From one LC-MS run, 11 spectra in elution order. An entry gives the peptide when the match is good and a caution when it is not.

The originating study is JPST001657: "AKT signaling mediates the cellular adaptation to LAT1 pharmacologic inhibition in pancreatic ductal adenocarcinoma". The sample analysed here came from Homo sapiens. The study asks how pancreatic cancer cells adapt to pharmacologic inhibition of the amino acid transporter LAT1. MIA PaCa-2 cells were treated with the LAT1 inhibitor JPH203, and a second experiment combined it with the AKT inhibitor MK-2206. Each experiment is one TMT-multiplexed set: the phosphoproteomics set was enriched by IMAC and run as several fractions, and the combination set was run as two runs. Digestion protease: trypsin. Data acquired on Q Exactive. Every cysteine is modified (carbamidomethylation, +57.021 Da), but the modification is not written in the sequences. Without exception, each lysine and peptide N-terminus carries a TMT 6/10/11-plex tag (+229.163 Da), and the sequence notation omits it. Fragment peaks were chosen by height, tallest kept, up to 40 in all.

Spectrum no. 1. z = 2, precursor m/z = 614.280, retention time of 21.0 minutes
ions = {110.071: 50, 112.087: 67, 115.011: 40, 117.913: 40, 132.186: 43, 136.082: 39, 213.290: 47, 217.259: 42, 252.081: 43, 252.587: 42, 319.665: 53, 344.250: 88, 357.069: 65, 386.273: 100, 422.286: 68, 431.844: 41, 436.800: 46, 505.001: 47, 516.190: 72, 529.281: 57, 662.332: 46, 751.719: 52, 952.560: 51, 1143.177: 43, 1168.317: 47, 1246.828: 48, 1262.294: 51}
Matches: unidentified

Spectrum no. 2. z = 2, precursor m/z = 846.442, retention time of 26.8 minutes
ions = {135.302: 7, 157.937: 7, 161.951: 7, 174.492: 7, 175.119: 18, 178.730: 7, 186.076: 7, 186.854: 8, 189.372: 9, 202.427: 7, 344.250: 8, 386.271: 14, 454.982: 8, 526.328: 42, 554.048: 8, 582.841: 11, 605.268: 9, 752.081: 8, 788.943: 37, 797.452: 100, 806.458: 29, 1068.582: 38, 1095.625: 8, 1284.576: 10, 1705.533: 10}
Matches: no reliable match

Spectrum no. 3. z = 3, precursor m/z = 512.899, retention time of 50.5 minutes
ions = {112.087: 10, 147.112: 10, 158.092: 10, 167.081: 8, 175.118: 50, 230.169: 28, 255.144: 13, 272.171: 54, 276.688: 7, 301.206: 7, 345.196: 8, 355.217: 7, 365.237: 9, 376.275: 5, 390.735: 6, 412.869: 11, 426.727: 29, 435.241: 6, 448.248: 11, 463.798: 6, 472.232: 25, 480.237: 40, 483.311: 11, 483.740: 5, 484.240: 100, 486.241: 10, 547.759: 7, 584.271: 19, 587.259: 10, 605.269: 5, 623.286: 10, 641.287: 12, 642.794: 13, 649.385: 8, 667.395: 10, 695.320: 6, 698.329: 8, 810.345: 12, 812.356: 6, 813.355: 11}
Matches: none found

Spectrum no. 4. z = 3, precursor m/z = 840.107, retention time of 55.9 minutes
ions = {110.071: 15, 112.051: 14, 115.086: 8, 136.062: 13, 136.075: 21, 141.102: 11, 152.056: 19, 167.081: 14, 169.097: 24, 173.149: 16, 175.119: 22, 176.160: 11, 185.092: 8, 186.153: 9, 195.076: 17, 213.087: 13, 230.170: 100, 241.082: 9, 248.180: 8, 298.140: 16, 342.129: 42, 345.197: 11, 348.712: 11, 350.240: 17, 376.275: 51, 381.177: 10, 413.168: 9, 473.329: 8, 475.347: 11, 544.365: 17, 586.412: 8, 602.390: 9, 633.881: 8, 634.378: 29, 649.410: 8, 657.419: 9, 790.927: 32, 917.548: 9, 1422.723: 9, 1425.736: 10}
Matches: no peptide assigned

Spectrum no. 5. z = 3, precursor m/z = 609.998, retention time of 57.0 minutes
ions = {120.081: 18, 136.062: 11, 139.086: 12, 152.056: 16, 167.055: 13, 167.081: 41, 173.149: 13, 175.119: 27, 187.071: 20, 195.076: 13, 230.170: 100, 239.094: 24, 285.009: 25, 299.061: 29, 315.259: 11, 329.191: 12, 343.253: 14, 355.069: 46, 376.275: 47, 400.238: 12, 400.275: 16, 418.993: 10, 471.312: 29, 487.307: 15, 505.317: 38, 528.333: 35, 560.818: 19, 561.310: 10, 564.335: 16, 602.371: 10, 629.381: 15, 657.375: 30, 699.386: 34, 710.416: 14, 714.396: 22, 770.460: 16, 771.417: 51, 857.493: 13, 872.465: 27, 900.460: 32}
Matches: unidentified

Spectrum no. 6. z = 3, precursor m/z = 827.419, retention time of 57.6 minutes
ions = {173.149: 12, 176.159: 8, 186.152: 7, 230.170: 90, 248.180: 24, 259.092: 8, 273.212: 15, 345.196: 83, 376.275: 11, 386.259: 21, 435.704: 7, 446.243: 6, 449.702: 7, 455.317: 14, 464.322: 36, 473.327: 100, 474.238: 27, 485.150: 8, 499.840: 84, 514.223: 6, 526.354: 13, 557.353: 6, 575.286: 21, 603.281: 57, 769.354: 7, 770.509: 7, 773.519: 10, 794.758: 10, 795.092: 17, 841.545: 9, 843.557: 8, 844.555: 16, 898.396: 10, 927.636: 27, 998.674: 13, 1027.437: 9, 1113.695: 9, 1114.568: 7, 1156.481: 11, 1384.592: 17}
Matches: unidentified

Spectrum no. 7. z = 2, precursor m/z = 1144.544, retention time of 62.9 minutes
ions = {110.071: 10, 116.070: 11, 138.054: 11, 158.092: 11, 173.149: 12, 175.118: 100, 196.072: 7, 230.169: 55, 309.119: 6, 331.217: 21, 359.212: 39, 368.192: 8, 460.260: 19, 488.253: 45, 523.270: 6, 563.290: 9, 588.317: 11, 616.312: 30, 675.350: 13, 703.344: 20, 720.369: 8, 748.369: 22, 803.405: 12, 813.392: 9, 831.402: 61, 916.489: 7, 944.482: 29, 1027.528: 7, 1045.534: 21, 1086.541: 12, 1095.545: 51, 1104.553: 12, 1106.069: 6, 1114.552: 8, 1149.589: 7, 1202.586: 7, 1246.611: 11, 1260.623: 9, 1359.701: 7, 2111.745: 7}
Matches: unassigned

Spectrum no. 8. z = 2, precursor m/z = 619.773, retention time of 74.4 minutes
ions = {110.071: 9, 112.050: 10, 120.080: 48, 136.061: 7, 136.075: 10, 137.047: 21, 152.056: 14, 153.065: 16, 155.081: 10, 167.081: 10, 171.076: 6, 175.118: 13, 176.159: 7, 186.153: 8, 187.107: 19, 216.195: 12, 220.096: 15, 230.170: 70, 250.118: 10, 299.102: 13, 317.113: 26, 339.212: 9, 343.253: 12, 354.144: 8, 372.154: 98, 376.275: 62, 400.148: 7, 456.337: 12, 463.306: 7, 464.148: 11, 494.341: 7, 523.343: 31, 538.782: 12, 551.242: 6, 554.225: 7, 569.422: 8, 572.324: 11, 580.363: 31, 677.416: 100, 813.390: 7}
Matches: none found

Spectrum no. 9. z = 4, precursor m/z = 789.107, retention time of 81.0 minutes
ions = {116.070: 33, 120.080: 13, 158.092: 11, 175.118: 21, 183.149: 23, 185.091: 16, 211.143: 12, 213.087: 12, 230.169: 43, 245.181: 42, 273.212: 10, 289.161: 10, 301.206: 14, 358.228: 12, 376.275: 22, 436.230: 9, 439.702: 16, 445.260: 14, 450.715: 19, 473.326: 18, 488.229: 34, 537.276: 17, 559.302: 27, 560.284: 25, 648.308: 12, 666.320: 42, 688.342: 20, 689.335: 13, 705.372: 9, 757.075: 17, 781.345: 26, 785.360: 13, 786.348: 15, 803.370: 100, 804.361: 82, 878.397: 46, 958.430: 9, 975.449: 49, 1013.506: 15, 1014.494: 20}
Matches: not identified

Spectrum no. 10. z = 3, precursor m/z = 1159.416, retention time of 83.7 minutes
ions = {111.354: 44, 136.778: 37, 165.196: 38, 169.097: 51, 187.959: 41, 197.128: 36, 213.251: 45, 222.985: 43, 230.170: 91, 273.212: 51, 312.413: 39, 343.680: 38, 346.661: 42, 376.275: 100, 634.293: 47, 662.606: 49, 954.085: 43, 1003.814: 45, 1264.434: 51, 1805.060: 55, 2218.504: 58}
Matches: no confident match

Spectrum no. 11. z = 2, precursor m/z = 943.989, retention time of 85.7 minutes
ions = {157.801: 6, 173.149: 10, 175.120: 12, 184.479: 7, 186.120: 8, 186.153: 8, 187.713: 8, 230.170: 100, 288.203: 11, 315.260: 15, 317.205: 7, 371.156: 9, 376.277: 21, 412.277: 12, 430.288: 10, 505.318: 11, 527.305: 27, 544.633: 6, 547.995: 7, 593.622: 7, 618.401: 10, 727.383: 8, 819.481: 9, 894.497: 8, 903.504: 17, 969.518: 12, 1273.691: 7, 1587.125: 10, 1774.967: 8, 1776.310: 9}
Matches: no peptide assigned